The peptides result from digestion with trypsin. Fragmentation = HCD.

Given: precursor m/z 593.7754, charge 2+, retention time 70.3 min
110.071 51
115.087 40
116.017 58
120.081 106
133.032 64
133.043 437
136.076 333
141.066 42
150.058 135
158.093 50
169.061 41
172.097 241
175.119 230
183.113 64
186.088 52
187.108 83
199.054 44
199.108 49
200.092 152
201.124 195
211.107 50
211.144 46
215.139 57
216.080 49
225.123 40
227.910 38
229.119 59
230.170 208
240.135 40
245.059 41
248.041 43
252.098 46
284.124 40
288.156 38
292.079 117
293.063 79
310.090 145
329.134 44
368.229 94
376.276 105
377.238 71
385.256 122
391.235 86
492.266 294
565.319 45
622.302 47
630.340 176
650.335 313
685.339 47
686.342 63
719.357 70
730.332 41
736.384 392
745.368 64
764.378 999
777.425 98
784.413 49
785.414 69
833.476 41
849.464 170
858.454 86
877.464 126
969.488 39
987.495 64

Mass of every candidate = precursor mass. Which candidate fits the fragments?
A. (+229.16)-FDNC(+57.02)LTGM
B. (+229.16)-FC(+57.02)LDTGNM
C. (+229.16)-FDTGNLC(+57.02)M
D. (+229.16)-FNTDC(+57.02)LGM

Candidate C. Matches among the b and y ions: 3 for A, 2 for B, 7 for C and 2 for D.

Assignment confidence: confident, 99%
Labelled peaks:
- b5, 764.378
- imm. C(cam), 133.043
- a5, 736.384
- b4, 650.335
- b2, 492.266
- whole tag, 230.170
- a6, 849.464
- y2, 310.090
- y1, 150.058
- b6, 877.464
- y2-H2O, 292.079
- imm. F, 120.081
- b1, 377.238
- a3, 565.319